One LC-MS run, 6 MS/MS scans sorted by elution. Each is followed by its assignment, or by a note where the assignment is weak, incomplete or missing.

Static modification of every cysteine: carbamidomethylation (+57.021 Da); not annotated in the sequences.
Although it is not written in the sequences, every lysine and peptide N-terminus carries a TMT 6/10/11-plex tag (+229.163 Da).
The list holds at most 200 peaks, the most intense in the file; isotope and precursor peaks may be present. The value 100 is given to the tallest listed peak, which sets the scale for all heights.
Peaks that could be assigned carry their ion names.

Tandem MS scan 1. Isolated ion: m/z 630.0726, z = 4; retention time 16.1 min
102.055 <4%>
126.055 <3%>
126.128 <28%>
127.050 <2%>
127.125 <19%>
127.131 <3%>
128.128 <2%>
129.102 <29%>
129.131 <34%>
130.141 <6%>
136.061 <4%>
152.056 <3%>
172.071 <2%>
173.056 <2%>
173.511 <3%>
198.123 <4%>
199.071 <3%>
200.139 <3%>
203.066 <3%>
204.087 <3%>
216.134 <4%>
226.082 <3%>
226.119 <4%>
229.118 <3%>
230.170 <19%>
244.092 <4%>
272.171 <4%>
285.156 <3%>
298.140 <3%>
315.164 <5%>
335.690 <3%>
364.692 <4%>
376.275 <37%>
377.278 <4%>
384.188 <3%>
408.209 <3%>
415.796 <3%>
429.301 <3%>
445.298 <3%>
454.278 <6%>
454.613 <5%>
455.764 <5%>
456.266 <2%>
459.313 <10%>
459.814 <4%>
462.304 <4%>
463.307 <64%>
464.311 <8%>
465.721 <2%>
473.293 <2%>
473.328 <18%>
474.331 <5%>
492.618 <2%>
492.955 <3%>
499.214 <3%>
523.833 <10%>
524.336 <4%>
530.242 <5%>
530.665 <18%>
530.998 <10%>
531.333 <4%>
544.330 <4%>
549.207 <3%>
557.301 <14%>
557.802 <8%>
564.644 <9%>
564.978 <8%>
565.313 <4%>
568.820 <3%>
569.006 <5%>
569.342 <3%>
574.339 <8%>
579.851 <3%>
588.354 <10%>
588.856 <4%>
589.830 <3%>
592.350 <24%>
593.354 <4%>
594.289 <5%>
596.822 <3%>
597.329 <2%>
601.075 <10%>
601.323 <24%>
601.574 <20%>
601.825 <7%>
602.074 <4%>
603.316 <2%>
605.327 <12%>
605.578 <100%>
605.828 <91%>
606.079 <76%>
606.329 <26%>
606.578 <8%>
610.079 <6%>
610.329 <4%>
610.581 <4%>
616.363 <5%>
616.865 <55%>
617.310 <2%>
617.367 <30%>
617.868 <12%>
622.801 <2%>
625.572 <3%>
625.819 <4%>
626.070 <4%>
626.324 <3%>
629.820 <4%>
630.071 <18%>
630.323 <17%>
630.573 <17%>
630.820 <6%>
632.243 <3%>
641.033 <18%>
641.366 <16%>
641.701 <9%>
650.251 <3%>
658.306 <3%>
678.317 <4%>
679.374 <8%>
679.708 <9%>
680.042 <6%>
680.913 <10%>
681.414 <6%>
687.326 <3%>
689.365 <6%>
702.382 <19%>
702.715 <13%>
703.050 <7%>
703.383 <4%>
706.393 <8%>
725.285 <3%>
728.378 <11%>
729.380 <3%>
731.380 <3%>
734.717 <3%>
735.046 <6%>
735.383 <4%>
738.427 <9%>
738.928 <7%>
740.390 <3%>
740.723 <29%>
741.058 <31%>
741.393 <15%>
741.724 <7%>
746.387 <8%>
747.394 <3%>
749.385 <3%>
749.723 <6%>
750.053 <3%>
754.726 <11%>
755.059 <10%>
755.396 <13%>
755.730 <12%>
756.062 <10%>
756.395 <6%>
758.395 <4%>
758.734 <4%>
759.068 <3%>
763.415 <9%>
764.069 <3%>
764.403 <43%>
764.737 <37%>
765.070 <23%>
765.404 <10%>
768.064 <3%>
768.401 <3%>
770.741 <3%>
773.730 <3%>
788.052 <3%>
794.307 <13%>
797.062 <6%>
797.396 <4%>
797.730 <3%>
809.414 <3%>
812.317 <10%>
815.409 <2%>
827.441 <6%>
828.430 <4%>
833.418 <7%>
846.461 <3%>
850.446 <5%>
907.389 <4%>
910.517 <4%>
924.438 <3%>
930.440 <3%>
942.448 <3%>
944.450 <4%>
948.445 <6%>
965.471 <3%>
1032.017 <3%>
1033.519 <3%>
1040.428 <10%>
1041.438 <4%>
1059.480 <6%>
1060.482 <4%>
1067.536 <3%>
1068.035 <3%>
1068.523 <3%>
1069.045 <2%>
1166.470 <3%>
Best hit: no peptide assigned

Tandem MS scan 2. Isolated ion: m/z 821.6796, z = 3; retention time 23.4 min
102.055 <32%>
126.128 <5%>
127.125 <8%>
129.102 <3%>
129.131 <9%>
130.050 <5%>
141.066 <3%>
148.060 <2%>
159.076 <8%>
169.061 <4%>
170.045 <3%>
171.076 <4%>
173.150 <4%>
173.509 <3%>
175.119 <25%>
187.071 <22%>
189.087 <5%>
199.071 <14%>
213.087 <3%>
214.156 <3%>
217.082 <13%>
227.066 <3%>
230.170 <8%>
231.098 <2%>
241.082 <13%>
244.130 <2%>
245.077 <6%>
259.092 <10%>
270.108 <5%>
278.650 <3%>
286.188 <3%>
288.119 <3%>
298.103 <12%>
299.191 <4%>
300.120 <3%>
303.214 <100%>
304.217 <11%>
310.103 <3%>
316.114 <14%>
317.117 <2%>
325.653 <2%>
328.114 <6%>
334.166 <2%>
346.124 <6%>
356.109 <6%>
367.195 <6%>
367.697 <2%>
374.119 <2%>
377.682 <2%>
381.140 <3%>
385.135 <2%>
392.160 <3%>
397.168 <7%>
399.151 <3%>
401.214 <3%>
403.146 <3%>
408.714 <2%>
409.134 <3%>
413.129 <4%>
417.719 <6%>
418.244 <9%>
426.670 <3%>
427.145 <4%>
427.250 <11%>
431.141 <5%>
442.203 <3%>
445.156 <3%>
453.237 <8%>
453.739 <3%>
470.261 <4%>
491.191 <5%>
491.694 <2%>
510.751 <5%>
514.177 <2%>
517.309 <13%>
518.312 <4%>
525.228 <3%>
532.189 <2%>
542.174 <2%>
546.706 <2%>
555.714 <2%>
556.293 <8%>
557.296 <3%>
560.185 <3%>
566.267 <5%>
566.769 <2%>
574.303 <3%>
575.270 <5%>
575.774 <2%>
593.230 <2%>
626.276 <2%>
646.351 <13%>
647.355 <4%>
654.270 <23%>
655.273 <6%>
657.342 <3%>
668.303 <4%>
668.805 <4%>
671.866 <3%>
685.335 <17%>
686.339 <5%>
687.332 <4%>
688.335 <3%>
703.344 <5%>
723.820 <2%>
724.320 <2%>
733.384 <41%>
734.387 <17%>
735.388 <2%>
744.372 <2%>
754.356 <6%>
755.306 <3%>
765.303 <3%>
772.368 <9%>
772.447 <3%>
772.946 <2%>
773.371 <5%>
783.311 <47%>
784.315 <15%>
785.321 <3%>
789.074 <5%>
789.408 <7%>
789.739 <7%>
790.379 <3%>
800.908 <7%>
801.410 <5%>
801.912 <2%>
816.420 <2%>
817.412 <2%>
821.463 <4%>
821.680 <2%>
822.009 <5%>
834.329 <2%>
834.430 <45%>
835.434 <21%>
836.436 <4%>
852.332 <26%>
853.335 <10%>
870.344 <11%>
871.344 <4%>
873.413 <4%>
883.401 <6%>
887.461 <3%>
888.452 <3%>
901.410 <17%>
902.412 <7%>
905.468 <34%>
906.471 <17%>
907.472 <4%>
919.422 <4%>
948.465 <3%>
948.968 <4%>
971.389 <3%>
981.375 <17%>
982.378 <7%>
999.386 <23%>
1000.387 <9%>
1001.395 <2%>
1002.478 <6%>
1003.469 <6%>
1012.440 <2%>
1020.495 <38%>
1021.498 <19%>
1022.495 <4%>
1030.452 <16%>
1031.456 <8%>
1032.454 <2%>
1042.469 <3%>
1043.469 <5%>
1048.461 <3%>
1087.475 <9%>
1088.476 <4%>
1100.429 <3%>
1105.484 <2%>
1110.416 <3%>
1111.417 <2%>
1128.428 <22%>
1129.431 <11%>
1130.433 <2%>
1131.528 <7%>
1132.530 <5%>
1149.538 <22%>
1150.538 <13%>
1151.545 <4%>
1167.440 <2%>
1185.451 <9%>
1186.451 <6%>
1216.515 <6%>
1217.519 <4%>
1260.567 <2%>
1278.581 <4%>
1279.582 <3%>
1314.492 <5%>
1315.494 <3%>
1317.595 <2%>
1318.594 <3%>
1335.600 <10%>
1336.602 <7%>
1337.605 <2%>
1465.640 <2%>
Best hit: not identified

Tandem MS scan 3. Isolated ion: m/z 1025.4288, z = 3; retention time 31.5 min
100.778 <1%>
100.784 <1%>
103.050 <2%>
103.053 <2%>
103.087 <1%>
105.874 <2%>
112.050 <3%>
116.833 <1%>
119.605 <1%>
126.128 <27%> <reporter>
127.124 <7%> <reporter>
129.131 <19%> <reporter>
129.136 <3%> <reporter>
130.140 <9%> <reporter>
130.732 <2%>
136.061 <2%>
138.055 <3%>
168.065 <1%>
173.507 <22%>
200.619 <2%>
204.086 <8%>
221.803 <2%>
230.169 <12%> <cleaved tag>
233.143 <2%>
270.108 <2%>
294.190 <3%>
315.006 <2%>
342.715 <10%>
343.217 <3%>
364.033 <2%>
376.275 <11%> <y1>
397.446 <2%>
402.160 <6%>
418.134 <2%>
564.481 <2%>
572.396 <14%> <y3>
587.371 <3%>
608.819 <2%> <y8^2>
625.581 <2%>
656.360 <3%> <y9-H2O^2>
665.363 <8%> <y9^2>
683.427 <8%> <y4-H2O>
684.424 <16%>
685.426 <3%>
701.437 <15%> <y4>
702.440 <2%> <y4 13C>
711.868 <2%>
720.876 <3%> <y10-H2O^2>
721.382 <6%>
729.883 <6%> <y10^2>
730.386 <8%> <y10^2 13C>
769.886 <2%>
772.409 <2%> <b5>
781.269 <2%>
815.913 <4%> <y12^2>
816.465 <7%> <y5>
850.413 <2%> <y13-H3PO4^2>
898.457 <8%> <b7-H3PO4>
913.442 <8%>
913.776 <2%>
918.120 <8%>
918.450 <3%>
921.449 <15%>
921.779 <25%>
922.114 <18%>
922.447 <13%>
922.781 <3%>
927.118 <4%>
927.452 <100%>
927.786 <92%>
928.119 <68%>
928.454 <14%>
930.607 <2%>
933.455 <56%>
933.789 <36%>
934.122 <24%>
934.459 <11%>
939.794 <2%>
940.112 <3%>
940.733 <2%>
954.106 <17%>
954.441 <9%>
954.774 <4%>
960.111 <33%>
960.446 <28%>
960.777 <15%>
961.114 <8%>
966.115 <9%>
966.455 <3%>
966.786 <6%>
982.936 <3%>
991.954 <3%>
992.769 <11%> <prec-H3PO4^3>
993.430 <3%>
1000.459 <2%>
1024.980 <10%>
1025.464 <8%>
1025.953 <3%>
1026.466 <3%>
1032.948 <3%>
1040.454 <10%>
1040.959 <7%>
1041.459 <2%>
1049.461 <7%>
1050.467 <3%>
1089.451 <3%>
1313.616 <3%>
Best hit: GEAERGS[Phospho]GGS[Phospho]S[Phospho]GDELREDDEPVK (prob. 0.95)

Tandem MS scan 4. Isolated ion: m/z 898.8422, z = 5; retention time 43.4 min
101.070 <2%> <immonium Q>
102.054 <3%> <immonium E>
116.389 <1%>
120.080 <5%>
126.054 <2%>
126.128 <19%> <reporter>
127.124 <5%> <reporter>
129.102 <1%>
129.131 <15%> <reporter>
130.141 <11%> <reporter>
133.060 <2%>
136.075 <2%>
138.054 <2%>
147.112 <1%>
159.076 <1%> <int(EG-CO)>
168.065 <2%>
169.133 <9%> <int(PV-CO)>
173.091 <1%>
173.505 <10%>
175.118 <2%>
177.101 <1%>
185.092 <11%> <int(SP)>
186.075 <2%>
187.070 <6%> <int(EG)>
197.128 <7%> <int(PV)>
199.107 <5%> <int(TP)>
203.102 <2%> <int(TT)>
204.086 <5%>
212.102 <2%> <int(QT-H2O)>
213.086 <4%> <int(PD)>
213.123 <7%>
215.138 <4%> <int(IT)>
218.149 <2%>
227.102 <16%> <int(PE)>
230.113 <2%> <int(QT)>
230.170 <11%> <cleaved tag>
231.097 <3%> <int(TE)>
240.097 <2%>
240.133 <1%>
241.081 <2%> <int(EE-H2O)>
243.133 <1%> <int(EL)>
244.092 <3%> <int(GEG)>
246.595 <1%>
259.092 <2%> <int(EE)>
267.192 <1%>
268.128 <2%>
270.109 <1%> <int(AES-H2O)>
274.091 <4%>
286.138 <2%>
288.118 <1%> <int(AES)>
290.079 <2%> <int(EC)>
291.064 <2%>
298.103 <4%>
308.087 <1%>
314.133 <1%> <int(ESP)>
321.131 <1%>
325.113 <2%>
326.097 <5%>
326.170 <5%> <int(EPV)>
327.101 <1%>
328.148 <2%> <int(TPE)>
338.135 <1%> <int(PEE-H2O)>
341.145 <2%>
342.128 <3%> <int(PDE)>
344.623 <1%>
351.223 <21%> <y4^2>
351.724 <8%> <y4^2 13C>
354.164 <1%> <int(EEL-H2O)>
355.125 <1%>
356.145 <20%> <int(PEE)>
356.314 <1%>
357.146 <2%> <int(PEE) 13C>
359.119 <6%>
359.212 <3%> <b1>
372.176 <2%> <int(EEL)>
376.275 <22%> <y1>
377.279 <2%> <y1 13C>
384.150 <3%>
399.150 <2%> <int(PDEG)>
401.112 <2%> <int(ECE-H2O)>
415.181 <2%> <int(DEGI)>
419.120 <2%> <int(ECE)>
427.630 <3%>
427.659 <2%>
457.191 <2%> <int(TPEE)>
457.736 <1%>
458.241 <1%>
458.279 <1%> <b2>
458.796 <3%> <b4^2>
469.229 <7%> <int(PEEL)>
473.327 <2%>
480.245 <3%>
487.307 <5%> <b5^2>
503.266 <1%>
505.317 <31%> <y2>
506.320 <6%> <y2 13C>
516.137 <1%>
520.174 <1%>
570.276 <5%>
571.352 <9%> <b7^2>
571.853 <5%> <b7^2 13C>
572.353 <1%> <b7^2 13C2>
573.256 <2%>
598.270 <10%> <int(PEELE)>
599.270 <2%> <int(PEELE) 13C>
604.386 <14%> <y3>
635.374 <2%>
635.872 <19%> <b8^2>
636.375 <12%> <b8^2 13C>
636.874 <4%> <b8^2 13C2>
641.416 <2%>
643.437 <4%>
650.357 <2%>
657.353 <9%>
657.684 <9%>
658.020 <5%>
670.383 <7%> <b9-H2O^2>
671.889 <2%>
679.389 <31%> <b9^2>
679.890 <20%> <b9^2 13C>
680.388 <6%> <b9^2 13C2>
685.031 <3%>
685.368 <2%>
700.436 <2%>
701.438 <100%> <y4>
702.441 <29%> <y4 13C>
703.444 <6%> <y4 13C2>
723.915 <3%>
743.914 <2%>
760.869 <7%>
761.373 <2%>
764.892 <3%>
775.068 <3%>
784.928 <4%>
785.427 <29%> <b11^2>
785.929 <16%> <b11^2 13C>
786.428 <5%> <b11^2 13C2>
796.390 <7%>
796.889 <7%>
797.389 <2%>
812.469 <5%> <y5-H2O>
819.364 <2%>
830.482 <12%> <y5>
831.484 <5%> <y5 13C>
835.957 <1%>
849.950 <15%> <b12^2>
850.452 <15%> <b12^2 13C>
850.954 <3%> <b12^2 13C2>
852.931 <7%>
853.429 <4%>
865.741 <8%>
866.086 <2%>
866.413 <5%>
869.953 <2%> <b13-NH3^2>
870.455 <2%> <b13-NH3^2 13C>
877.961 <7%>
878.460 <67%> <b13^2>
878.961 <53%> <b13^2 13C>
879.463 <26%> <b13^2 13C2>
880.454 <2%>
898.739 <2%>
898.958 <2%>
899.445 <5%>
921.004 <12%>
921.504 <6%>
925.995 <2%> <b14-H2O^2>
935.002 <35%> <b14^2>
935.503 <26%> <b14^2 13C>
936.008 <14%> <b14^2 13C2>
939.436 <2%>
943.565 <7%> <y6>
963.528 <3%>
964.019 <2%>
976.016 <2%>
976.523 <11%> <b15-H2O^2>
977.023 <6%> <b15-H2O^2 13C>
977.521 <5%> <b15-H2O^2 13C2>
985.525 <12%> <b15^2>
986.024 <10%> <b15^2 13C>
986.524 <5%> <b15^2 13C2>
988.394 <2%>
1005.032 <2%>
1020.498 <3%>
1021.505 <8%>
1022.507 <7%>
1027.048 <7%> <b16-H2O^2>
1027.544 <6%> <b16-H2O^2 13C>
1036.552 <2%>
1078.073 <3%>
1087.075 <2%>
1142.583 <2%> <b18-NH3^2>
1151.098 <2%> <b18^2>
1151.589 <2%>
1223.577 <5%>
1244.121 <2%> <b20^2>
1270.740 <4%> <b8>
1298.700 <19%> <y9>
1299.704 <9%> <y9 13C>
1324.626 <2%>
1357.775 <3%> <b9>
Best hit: EVTKGPAESPDEGITTTEGEGECEQTPEELEPVEK selected as M+1 (prob. 0.90) / EVTKGPAESPDEGITTTEGEGECEQ[Deamidated]TPEELEPVEK (prob. 0.10)
The extra dalton could be deamidation or an isotope peak.

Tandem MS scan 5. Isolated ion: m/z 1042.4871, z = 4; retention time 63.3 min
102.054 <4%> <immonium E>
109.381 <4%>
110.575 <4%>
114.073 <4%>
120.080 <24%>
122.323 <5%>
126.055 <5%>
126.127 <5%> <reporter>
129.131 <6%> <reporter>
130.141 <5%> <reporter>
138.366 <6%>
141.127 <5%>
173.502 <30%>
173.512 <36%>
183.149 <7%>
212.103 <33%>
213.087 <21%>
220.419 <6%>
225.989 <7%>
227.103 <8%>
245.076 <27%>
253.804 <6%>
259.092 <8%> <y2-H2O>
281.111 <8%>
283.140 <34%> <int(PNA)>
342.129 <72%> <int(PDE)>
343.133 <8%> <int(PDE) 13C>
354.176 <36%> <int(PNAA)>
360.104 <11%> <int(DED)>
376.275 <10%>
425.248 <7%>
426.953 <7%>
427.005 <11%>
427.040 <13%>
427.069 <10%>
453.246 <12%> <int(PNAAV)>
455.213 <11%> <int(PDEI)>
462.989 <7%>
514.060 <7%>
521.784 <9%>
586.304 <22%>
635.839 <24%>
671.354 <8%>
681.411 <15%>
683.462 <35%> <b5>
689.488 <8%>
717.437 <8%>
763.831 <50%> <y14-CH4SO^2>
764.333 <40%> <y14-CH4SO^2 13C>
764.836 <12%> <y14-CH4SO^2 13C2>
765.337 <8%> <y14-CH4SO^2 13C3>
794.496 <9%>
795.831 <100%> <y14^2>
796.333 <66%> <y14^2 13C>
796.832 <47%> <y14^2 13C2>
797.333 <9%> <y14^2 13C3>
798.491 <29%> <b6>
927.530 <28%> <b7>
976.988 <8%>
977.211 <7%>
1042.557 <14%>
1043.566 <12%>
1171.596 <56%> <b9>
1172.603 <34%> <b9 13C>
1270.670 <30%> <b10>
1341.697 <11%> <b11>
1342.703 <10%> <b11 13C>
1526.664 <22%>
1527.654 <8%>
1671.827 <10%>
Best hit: LGLGIDEDEVAAEEPNAAVPDEIPPLEGDEDASRM[Oxidation]EE (prob. 0.35) / LGLGIDEDEVAAEEPNAAVPDEIP[Oxidation]PLEGDEDASRMEE (prob. 0.10) / LGLGIDEDEVAAEEPNAAVPDEIPP[Oxidation]LEGDEDASRMEE (prob. 0.10)
Too few site-determining ions to place the modification firmly.

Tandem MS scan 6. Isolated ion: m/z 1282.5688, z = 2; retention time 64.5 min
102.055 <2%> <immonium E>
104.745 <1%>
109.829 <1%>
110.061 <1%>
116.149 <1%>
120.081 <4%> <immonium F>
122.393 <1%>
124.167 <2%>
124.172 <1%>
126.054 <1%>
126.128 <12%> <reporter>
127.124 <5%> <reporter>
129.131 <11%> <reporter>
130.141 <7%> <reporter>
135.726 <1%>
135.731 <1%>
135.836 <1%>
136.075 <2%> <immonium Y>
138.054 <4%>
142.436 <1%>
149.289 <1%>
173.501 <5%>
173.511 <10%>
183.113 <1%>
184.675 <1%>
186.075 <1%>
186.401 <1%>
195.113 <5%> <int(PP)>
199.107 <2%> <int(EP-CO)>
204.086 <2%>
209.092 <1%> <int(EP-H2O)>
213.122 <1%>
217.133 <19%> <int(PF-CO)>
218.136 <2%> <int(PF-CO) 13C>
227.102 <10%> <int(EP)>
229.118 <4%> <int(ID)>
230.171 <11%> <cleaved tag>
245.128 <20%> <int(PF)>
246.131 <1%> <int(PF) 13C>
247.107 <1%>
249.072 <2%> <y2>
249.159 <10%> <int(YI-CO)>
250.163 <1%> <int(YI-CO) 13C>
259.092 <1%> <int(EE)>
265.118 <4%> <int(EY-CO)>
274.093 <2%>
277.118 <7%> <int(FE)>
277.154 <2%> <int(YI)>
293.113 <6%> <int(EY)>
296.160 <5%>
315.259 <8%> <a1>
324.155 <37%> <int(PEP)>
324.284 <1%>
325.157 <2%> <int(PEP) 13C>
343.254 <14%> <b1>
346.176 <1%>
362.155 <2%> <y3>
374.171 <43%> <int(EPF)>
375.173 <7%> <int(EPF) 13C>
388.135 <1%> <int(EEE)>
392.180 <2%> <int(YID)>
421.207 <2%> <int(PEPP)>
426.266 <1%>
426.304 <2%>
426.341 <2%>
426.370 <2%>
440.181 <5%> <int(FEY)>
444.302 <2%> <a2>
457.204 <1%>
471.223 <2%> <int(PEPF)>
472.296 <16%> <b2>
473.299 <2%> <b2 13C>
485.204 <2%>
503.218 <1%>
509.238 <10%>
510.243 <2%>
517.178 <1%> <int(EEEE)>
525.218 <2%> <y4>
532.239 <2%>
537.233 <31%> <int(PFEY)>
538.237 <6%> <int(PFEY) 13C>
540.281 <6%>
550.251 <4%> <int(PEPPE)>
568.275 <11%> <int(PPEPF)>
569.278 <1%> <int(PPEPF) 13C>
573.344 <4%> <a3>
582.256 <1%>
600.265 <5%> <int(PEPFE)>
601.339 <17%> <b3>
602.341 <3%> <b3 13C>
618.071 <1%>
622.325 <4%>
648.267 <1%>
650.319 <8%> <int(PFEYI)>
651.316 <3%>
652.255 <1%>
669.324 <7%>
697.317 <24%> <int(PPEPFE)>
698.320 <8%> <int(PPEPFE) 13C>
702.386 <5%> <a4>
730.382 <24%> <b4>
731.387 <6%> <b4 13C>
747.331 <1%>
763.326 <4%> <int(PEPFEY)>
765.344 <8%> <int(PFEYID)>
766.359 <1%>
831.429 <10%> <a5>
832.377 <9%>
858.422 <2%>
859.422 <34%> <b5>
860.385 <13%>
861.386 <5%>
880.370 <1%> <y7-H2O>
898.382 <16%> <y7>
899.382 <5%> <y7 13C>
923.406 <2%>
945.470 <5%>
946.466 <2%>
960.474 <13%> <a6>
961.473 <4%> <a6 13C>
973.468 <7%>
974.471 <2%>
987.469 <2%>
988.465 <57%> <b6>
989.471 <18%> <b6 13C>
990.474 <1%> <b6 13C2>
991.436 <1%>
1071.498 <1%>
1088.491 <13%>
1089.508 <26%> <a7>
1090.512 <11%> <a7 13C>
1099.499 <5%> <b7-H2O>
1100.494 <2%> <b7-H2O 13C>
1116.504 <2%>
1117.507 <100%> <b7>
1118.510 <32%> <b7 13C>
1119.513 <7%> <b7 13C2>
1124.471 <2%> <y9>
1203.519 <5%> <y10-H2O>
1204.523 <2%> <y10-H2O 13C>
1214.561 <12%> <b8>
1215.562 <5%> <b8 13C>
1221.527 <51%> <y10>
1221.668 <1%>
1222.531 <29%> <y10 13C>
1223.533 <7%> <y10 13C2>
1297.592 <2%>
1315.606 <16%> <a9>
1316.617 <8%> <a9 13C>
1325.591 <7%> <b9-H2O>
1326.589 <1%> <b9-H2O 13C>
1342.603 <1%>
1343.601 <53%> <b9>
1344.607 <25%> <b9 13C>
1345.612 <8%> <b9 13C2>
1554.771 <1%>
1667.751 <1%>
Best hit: IEEEEQ[Deamidated]EPEPPEPFEYIDD (prob. 0.99)

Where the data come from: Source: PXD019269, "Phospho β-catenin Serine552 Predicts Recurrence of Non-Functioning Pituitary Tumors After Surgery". The biological source of the sample is Homo sapiens. Sample details: material: pituitary tumour tissue; clinical group: non-functioning pituitary tumour; extract: TiO2 phosphopeptide enrichment; tmt channels: non-invasive/non-recurrent (126), invasive (127, 129), recurrent (130); fraction: bRPLC fraction 10. The protease used was trypsin. MS2 spectra: HCD, acquired on LTQ Orbitrap.